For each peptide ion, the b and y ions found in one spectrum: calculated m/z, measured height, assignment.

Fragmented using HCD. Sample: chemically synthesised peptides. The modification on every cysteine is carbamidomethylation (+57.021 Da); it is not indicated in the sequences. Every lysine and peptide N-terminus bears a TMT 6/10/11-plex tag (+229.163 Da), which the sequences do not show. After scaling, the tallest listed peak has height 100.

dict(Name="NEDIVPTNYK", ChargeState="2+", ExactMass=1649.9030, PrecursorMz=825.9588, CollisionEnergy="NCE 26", masses=np.array([344.213, 376.276, 473.256, 539.339, 588.283, 653.382, 701.367, 754.430, 800.435, 851.482, 897.488, 950.551, 1063.635, 1112.578, 1178.662, 1275.642, 1307.704]), heights=np.array([8, 13, 12, 8, 53, 4, 33, 3, 80, 100, 1, 20, 24, 4, 9, 4, 4]), ion=["b1", "y1", "b2", "y2", "b3", "y3", "b4", "y4", "b5", "y5", "b6", "y6", "y7", "b8", "y8", "b9", "y9"])

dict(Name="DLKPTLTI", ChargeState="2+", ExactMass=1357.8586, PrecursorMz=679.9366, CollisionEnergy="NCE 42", masses=np.array([132.102, 233.150, 345.197, 456.800, 458.281, 507.323, 544.334, 563.865, 614.389, 815.539, 901.592, 1014.676]), heights=np.array([3, 11, 100, 7, 31, 66, 10, 25, 11, 14, 8, 8]), ion=["y1", "y2", "b1", "b4(2+)", "b2", "b5(2+)", "y5", "b6(2+)", "b7(2+)", "b3", "y6", "y7"])

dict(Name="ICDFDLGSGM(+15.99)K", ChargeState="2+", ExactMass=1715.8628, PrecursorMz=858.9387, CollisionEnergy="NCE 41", masses=np.array([343.254, 376.276, 503.285, 618.312, 724.386, 765.380, 837.470, 880.407, 993.491, 1050.513, 1137.545, 1194.566]), heights=np.array([67, 40, 21, 97, 2, 11, 1, 100, 13, 12, 6, 7]), ion=["b1", "y1", "b2", "b3", "y5", "b4", "y6", "b5", "b6", "b7", "b8", "b9"])

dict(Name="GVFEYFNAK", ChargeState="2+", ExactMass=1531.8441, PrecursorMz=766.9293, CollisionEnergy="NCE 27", masses=np.array([287.192, 376.276, 386.260, 447.313, 533.328, 561.356, 662.371, 708.424, 825.434, 871.488, 972.503, 1000.530, 1086.546, 1147.599, 1157.583, 1246.667]), heights=np.array([24, 48, 92, 32, 43, 53, 100, 60, 54, 73, 31, 30, 25, 53, 24, 12]), ion=["b1", "y1", "b2", "y2", "b3", "y3", "b4", "y4", "b5", "y5", "b6", "y6", "b7", "y7", "b8", "y8"])

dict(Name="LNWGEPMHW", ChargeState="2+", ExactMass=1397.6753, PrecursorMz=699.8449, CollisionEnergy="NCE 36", masses=np.array([205.097, 342.156, 343.254, 457.297, 473.197, 570.249, 597.800, 643.377, 700.398, 756.313, 829.441, 926.493, 1057.534]), heights=np.array([4, 33, 12, 19, 2, 8, 3, 16, 36, 2, 100, 31, 49]), ion=["y1", "y2", "b1", "b2", "y3", "y4", "b8(2+)", "b3", "b4", "y6", "b5", "b6", "b7"])